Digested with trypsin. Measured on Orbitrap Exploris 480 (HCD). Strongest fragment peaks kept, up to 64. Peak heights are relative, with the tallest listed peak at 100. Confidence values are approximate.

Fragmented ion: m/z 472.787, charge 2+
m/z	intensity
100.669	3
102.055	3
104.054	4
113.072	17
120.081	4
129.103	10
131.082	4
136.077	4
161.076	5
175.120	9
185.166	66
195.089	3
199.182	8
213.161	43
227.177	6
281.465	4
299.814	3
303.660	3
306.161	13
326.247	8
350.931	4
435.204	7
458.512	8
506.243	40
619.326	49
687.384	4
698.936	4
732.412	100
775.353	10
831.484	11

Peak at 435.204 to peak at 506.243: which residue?
Observed 71.039, residue mass 71.037, matched to alanine (A).

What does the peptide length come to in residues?
It contains 8 residues.

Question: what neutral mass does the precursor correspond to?
Evaluating 2 × (m/z − 1.00728) gives 943.559 Da.

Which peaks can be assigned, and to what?
y1 +R 175.120
y2 +M 306.161
y3 +E 435.204
y4 +A 506.243
y5 +L 619.326
y6 +L 732.412
y7 +V 831.484
b2 +LV 213.161
b3 +L 326.247
a2 185.166
int(LL-CO) 199.182
int(LL) 227.177
immonium E 102.055
immonium M 104.054

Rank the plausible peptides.
LVLLAEMR (0.99)

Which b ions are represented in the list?
b2 and b3.

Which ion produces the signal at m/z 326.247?
The peak at m/z 326.247 is assigned to b3, which represents the first 3 residues (LVL), charge 1+.

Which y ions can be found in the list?
y1, y2, y3, y4, y5, y6 and y7.

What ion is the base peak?
The peak at m/z 732.412 is y6: the last 6 residues (LLAEMR), charge 1+.